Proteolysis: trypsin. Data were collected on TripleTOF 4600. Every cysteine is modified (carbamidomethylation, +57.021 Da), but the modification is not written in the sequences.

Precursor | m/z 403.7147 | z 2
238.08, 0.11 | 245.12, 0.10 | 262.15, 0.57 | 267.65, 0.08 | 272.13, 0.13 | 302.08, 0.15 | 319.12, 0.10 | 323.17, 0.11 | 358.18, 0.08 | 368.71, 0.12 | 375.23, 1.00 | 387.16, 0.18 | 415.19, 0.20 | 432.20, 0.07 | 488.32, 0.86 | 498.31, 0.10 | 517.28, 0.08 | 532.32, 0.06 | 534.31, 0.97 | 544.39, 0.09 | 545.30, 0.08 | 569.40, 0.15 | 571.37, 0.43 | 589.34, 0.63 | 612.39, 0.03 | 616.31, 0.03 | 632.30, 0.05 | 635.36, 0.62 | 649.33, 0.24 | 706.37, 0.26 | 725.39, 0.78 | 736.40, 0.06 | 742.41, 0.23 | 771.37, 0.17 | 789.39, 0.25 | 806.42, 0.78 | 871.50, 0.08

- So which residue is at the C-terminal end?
  Arginine (R).

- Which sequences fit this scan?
  GNM[+15.9949]LLSR
P(correct): 99%
Alternatives: n/a

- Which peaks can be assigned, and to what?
  245.12	y2-17
262.15	y2
302.08	b3-17
375.23	y3
432.20	b4
488.32	y4
632.30	b6
635.36	y5
806.42	precursor

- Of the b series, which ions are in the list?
  b4 and b6.

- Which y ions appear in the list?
  y2, y3, y4 and y5.